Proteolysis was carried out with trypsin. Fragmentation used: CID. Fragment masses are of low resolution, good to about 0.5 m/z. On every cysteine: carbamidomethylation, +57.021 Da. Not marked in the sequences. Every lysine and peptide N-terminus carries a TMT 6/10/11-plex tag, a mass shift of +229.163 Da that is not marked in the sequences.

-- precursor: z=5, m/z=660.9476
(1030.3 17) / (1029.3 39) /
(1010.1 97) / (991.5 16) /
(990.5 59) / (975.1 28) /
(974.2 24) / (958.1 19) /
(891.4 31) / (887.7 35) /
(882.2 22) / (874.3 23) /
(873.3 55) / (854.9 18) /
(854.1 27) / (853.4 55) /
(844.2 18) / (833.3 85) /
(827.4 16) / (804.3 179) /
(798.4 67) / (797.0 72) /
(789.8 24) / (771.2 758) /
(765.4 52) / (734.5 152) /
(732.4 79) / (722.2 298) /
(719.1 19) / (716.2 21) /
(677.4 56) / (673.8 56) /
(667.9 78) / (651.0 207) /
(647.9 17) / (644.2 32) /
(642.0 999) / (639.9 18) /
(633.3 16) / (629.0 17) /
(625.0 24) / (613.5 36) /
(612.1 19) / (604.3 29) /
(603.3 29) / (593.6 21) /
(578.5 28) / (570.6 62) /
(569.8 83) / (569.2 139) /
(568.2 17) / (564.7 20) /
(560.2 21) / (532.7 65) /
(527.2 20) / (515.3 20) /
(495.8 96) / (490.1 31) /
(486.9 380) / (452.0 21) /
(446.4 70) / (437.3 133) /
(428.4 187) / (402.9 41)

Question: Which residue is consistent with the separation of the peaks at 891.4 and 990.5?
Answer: The gap amounts to 99.1; the matching residue is valine (V) at residue mass 99.1.

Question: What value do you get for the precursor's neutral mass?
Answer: Neutral mass = 5 × (m/z − 1.00728) = 3299.702 Da.

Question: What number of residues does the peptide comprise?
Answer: 24 amino acid residues.

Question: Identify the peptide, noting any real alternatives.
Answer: LALNYSVFYYEIQNAPEQACHLAK
Certainty: 0.99
Not ruled out: none in contention

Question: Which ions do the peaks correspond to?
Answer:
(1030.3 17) [unassigned] / (1029.3 39) [unassigned] /
(1010.1 97) [b15^2+] / (991.5 16) [b7 isotope] /
(990.5 59) [b7] / (975.1 28) [unassigned] /
(974.2 24) [unassigned] / (958.1 19) [unassigned] /
(891.4 31) [b6] / (887.7 35) [unassigned] /
(882.2 22) [unassigned] / (874.3 23) [unassigned] /
(873.3 55) [unassigned] / (854.9 18) [unassigned] /
(854.1 27) [unassigned] / (853.4 55) [unassigned] /
(844.2 18) [unassigned] / (833.3 85) [y19^3+] /
(827.4 16) [unassigned] / (804.3 179) [b5 or y18^3+] /
(798.4 67) [unassigned] / (797.0 72) [unassigned] /
(789.8 24) [unassigned] / (771.2 758) [y17^3+] /
(765.4 52) [unassigned] / (734.5 152) [y11^2+] /
(732.4 79) [unassigned] / (722.2 298) [y16^3+] /
(719.1 19) [unassigned] / (716.2 21) [unassigned] /
(677.4 56) [unassigned] / (673.8 56) [unassigned] /
(667.9 78) [unassigned] / (651.0 207) [b9^2+] /
(647.9 17) [unassigned] / (644.2 32) [unassigned] /
(642.0 999) [y9^2+] / (639.9 18) [unassigned] /
(633.3 16) [unassigned] / (629.0 17) [unassigned] /
(625.0 24) [unassigned] / (613.5 36) [unassigned] /
(612.1 19) [unassigned] / (604.3 29) [unassigned] /
(603.3 29) [unassigned] / (593.6 21) [unassigned] /
(578.5 28) [unassigned] / (570.6 62) [unassigned] /
(569.8 83) [unassigned] / (569.2 139) [unassigned] /
(568.2 17) [unassigned] / (564.7 20) [unassigned] /
(560.2 21) [unassigned] / (532.7 65) [unassigned] /
(527.2 20) [unassigned] / (515.3 20) [unassigned] /
(495.8 96) [b7^2+] / (490.1 31) [unassigned] /
(486.9 380) [unassigned] / (452.0 21) [unassigned] /
(446.4 70) [unassigned] / (437.3 133) [unassigned] /
(428.4 187) [unassigned] / (402.9 41) [unassigned]

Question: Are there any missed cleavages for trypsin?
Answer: Count: 0.

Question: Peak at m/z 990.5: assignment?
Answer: The identity of the m/z 990.5 peak is b7: the first 7 residues (LALNYSV), charge 1+.